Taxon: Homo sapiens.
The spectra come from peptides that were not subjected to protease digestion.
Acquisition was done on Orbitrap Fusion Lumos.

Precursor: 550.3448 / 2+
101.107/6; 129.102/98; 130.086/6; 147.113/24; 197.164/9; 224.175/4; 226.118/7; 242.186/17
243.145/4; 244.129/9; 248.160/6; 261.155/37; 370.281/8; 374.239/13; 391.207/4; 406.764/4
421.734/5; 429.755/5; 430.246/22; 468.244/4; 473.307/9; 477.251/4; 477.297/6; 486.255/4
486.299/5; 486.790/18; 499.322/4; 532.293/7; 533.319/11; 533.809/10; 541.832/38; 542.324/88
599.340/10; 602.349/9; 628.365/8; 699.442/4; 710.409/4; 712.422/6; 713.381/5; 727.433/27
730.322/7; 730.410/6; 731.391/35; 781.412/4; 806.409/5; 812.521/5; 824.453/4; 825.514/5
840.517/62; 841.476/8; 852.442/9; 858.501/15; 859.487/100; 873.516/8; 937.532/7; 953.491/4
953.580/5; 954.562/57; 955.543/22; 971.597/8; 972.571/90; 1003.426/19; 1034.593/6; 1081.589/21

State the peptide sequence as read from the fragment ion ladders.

From precursor m/z 550.3448 and charge 2+, the neutral mass comes to 1098.675 Da.

From a start of water plus a proton (19.018), the y ions read from the C-terminal end:
y1 147.113: +128.095 = K
y3 374.239: +227.126 = a gap consistent with A + R, or L/I + N, or Q + V
y ion 730.410: +356.171 = residues left unassigned
y ion 858.501: +128.091 = K
y ion 971.597: +113.096 = L/I
From the final y ion to the full peptide (MH+): 128.09 = K

The b-ion series, read from the N-terminus, with a start of 1.007 (one proton):
b2 242.186: +241.179 = a gap consistent with K + L/I
b3 370.281: +128.095 = K
b4 499.322: +129.041 = E
b ion 825.514: +326.192 = residues left unassigned
b ion 953.580: +128.066 = Q
Going from the last b ion to the whole peptide (MH+ minus water): 128.09 = K

From b 499.322, y 374.239 and the neutral mass: 227.13 = a gap consistent with A + R, or L/I + N, or Q + V
From b 825.514, y 374.239 and the neutral mass: 99.06 = V

Putting the steps together: KLKE[227.13]VQK. This is not a full sequence. Any L could be I.

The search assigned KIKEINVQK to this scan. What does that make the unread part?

227.13: IN, 227.127 by calculation
Calculated mass 1098.676 Da; observed 1098.675 Da.

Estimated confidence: 0.99
Matched peaks: a1 at 101.107 | y1-H2O at 129.102 | y1-NH3 at 130.086 | y1 at 147.113 | b2-H2O at 224.175 | b2 at 242.186 | b3 at 370.281 | y3 at 374.239 | y7(2+) at 429.755 | b8(2+) at 477.297 | y8(2+) at 486.299 | b4 at 499.322 | precursor-NH3(2+) at 541.832 | y6-NH3 at 713.381 | y6 at 730.410 | b7 at 825.514 | y7-NH3 at 841.476 | y7 at 858.501 | b8 at 953.580 | y8-NH3 at 954.562 | y8 at 971.597